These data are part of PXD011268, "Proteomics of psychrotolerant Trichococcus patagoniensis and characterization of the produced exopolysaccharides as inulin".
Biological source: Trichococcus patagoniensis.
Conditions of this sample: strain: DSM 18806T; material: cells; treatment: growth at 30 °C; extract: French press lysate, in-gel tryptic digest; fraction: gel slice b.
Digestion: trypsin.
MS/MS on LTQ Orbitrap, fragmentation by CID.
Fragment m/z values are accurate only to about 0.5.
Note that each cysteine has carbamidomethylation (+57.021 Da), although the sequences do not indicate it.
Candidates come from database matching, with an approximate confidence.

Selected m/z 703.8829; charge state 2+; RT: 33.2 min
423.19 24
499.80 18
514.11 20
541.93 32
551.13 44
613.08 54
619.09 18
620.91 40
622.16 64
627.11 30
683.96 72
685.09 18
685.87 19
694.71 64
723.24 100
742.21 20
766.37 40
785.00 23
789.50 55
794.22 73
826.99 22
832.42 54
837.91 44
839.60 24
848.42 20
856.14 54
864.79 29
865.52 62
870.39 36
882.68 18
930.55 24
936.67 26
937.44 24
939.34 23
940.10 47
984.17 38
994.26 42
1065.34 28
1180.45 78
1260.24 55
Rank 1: ILDAEAATAQYLK
Match probability: 0.99
Monoisotopic mass: 1405.7453 Da
Error: +4.2 ppm
Intensity explained: 60%
Backbone bonds with an ion: 10 of 12
Source protein: Phosphohistidine phosphatase SixA (C8U37_11024, A0A2T5IJW8)
Protein positions: 316-328
Species: Trichococcus patagoniensis
Measured neutral mass: 1405.751 Da
Order taken from the database: Y11-L12
Ion assignments: 423.19: y3, 551.13: y4, 622.16: y5, 723.24: y6, 794.22: y7, 865.52: y8, 994.26: y9, 1065.34: y10, 1180.45: y11, 541.93: b5, 613.08: b6, 683.96: b7, 785.00: b8, 856.14: b9, 984.17: b10, 1260.24: b12, 514.11: a5, 694.71: p-H2O++, 685.09: b7 M+1